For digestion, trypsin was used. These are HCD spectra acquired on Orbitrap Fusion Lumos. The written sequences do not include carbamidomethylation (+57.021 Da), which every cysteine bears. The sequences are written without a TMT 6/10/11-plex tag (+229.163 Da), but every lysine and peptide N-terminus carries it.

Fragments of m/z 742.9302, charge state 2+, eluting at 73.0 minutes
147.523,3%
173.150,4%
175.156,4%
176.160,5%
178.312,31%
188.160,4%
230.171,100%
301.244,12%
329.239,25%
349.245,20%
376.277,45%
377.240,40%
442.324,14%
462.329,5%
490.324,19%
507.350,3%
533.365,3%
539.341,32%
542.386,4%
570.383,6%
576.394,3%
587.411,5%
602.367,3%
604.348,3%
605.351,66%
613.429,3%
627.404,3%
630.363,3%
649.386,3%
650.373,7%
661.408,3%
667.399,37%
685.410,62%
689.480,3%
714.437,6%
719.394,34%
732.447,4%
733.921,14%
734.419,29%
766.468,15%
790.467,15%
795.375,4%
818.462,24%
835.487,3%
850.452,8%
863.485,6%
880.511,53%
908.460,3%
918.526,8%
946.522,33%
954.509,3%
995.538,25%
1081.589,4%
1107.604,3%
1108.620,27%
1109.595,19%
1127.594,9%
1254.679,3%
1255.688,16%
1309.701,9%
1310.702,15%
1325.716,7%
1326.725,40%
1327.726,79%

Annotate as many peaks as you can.
  376.277 y1 +K
  539.341 y2 +Y
  667.399 y3 +Q
  766.468 y4 +V
  880.511 y5 +N
  995.538 y6 +D
  1108.620 y7 +L
  377.240 b1 +F
  490.324 b2 +L
  605.351 b3 +D
  719.394 b4 +N
  818.462 b5 +V
  946.522 b6 +Q
  1109.595 b7 +Y
  649.386 y3-18
  650.373 y3-17
  863.485 y5-17
  349.245 a1
  462.329 a2
  790.467 a5
  918.526 a6
  1081.589 a7
  733.921 precursor-18^2
  734.419 precursor-17^2
  230.171 intact tag

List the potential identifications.
FLDNVQYK
Confidence: high, 99%
Alternative assignments: none

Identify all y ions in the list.
y1, y2, y3, y4, y5, y6 and y7.

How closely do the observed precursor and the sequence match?
The calculated m/z equals 742.9293; accordingly, the error equals +1.2 ppm.

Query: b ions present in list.
b1, b2, b3, b4, b5, b6 and b7.

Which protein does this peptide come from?
Phosphoethanolamine N-methyltransferase 1 (NMT1, Q9FR44), residues 240 to 247; the same sequence is also encoded elsewhere (other genes: 11).